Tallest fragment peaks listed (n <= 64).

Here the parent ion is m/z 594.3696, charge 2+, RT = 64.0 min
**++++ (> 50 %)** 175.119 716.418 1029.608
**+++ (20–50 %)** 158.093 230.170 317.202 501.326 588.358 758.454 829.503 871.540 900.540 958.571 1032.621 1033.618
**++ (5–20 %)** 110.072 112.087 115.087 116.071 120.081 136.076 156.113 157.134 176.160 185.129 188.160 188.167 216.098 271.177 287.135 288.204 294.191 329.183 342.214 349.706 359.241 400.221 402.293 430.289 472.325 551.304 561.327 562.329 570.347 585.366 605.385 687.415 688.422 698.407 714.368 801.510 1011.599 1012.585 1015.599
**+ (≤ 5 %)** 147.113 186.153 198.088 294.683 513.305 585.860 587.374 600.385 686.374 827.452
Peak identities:
175.119  y1
716.418  b5
230.170  whole tag
829.503  b6
501.326  b3
588.358  b4
158.093  y1-NH3
900.540  b7
317.202  b1
758.454  y7
871.540  y8
430.289  b2
271.177  y2-NH3
688.422  a5
185.129  int(LA)
698.407  b5-H2O
157.134  int(LA-CO)
570.347  b4-H2O
216.098  int(SQ)
112.087  immonium R-NH3
402.293  a2
687.415  y6
342.214  y3-NH3
400.221  int(LASQ)
287.135  int(ASQ)
288.204  y2
801.510  a6
472.325  y4
329.183  int(SQL)
359.241  y3
585.366  precursor-H2O++
198.088  int(SQ-H2O)
600.385  y5
585.860  precursor-NH3++
Top hit: [+229.1629]-SLASQLALR (confidence 99%)
Formula: C49[13C]4H95N14[15N]O15 | Monoisotopic mass: 1186.7237 Da | Matched intensity: 64% | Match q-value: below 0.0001 | Organism: Drosophila melanogaster

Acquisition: Taxon: Drosophila melanogaster. Sample details: extract: iPOND streptavidin pull-down of EdU-labelled nascent chromatin; multiplexed conditions: EdU pulse and thymidine chase replicates. enzyme=trypsin. The technique used to fragment the peptides was HCD.